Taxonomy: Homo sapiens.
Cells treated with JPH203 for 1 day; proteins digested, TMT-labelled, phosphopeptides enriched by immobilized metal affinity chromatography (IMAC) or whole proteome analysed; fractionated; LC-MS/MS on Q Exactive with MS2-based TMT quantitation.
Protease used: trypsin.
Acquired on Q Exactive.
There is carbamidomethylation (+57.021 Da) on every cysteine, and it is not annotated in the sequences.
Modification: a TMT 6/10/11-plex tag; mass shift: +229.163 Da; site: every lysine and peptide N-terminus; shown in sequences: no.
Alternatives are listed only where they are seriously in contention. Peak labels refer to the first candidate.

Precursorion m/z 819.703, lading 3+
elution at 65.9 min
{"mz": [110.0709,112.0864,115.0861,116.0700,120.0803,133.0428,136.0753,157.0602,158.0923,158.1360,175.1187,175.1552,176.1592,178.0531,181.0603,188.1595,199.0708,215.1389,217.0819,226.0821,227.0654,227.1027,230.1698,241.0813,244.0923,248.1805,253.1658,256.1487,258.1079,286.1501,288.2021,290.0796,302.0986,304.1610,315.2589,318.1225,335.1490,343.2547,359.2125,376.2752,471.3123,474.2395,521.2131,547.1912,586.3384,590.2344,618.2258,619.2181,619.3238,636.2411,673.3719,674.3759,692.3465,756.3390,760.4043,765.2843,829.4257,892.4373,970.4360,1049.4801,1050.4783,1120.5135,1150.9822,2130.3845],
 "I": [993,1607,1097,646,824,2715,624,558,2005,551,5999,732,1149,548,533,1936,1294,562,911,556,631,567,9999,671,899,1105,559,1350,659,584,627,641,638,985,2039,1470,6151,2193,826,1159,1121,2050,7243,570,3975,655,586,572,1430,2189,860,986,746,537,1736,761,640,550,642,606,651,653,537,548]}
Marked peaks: y1+ 175.1187, y2+ 335.1490, y4+ 521.2131, y5+ 636.2411, y6+ 765.2843, b1+ 343.2547, b2+ 471.3123, b3+ 586.3384, b4+ 673.3719, b5+ 760.4043, b7+ 1049.4801, b8+ 1120.5135, y1-NH3+ 158.0923, y2-NH3+ 318.1225, y5-H2O+ 618.2258, y5-NH3+ 619.2181, a1+ 315.2589, int SE-H2O 199.0708, int SE 217.0819, int QD 244.0923, int RE 286.1501, int CE 290.0796, int EN(+0.98)G 302.0986, immonium R-NH3 112.0864, immonium C(cam) 133.0428, intact tag 230.1698, b7+ isotope 1050.4783
Peptide matches: {"IQDSSCEASSELREN(+0.98)GECR": 0.99}
Calculated monoisotopic mass: 2456.0747 Da
Share of listed intensity explained: 66%
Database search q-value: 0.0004
Protein: KN motif and ankyrin repeat domain-containing protein 1 (KANK1, Q14678)
Residues: 381-399
Organism: Homo sapiens
Measured neutral mass: 2456.087 Da